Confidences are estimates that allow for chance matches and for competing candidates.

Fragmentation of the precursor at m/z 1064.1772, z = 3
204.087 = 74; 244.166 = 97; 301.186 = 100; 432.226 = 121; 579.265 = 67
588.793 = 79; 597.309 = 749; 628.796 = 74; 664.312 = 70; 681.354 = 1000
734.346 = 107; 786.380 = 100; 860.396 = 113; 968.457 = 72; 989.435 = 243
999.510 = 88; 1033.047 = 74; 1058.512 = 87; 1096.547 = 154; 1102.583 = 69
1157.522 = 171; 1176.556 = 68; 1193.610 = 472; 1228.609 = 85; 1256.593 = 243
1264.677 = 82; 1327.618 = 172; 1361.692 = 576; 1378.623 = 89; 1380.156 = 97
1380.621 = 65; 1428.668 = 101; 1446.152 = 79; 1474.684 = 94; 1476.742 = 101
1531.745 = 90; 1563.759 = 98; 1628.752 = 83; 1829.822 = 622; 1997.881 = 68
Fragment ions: {"244.166": "y2+", "301.186": "y3+", "432.226": "y4+", "786.380": "y7+", "999.510": "y9+", "1096.547": "y10+", "1193.610": "y11+", "597.309": "y11++", "1361.692": "y13+", "681.354": "y13++", "1476.742": "y14+", "1563.759": "y15+", "860.396": "b7+", "989.435": "b8+", "1157.522": "b10+", "579.265": "b10++", "1256.593": "b11+", "628.796": "b11++", "1327.618": "b12+", "664.312": "b12++", "1428.668": "b13+", "1829.822": "b18+", "1380.156": "b27++", "588.793": "y11-NH3++", "734.346": "b14-H2O++", "1058.512": "p-NH3+++"}
Sequences that fit:
  SSEVWRDEPAVATGAASDPAPPGRPQEMGPK (0.99)
Formula: C136H212N40O47S
Calculated mass: 3189.5149 Da
Intensity explained: 84%
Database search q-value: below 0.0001
Protein: Cyclic nucleotide-gated channel beta-1 (CNGB1, Q14028)
Position in protein: 176-206
Residues whose order the peaks leave open: S1-D7, P9-A10, G14-A16, P19-A20, G23-R24, P25-E27, P30-K31

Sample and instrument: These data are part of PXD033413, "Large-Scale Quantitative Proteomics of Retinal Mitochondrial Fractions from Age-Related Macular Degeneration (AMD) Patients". The sample derives from Homo sapiens. The sample: material: retinal pigment epithelium, organelle-enriched fraction; clinical group: early AMD (Minnesota Grading System stage 2). Proteins were subjected to digestion with trypsin. Measurements were performed with Orbitrap Fusion Lumos as the instrument.